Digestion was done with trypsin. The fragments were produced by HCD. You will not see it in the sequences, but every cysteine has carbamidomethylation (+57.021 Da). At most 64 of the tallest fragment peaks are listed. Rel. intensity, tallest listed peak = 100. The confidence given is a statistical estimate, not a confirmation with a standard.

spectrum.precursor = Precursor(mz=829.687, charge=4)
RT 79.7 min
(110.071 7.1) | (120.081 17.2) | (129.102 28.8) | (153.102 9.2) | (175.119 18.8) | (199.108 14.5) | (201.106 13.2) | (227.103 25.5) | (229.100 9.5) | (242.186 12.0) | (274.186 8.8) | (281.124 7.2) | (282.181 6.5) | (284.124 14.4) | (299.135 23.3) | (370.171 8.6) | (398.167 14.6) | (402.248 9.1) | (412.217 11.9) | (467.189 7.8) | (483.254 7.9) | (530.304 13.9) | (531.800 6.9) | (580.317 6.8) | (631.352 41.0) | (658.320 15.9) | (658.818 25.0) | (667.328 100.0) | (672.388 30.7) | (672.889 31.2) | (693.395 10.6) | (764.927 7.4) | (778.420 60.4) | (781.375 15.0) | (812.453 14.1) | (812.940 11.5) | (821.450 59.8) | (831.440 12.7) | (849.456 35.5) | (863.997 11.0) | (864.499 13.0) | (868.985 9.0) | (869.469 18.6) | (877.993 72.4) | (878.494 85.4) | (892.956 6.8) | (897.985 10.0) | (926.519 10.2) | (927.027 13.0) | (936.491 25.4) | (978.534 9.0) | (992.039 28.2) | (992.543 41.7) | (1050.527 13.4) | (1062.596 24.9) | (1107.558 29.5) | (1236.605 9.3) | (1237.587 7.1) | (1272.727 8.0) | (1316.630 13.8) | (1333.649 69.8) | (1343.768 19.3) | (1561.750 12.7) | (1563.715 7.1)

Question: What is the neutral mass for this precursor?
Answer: The neutral mass is 3314.719 Da, from (m/z − 1.00728) × 4.

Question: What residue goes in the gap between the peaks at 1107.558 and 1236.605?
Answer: Observed difference: 129.047. Matching residue: glutamate (E). Residue mass: 129.043.

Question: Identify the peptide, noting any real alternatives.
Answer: IKTGSPLDHLPIAPSNLPMPEGNSAFTQQVR
Confidence in the match: 0.99

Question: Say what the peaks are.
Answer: 110.071 = imm(H); 120.081 = imm(F); 175.119 = y_1; 199.108 = PE-CO internal; 201.106 = PM-CO internal; 227.103 = PE internal; 229.100 = PM internal; 242.186 = b_2; 274.186 = y_2; 281.124 = PSN-H2O internal; 282.181 = PIA internal; 284.124 = PEG internal; 299.135 = PSN internal; 370.171 = APSN internal; 398.167 = PEGN internal; 402.248 = y_3; 412.217 = PSNL internal; 530.304 = y_4; 531.800 = b_10++; 631.352 = y_5; 658.320 = y_12-H2O++; 658.818 = y_12-NH3++; 667.328 = y_12++; 672.388 = b_13++; 672.889 = b_13++ 13C; 778.420 = y_6; 781.375 = y_14++; 812.453 = b_8; 812.940 = b_16-NH3++; 821.450 = b_16++; 831.440 = y_7-H2O; 849.456 = y_7; 868.985 = b_17-H2O++; 877.993 = b_17++; 878.494 = b_17++ 13C; 926.519 = b_18++; 927.027 = b_18++ 13C; 936.491 = y_8; 992.039 = b_19++; 992.543 = b_19++ 13C; 1050.527 = y_9; 1062.596 = b_10; 1107.558 = y_10; 1236.605 = y_11; 1272.727 = b_12; 1316.630 = y_12-NH3; 1333.649 = y_12; 1343.768 = b_13; 1561.750 = y_14

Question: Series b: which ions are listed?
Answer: b2, b8, b10, b12, b13, b16, b17, b18 and b19.

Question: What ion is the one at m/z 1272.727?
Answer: The peak at m/z 1272.727 belongs to b_12, i.e. the first 12 residues (IKTGSPLDHLPI), charge 1+.

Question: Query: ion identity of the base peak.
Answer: mz=667.328; ion=y_12++; description=the last 12 residues (PEGNSAFTQQVR), charge 2+